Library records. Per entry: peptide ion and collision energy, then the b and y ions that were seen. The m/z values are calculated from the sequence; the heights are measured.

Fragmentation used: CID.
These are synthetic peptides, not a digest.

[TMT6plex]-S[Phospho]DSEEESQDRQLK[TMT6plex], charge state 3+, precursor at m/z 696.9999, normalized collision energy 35
1316.473 6 b(9)
1016.605 11 y(6)
986.355 9 b(6)
888.546 9 y(5)
857.313 11 b(5)
846.916 34 y(12)++
789.402 100 y(11)++
773.519 4 y(4)
745.886 8 y(10)++
736.791 9 b(10)++
728.270 4 b(4)
681.365 23 y(9)++
617.418 25 y(3)
616.843 21 y(8)++
599.228 8 b(3)
552.322 40 y(7)++
512.195 25 b(2)
508.806 6 y(6)++
489.360 8 y(2)
444.777 4 y(5)++
397.169 6 b(1)
387.263 38 y(4)++
376.276 25 y(1)

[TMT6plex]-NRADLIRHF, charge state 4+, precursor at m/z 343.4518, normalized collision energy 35
572.330 2 y(4)
534.827 27 b(7)++
514.293 20 y(8)++
459.246 9 y(3)
456.777 3 b(6)++
436.243 2 y(7)++
402.574 100 b(8)+++
400.724 18 y(6)++
356.887 22 b(7)+++
303.145 2 y(2)
291.164 2 y(7)+++
286.669 2 y(4)++
286.179 3 b(3)++
250.661 7 b(2)++
230.127 6 y(3)++
229.143 1 y(5)+++
166.086 21 y(1)

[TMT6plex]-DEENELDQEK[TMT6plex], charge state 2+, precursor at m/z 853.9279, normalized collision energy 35
1362.659 23 y(9)
1331.580 15 b(9)
1233.616 9 y(8)
1202.537 8 b(8)
1104.573 15 y(7)
1074.479 100 b(7)
990.531 6 y(6)
959.452 15 b(6)
861.488 10 y(5)
846.368 17 b(5)
748.404 18 y(4)
717.325 10 b(4)
633.377 91 y(3)
617.312 4 y(8)++
603.282 15 b(3)
505.318 8 y(2)
474.240 12 b(2)
376.276 19 y(1)
345.197 20 b(1)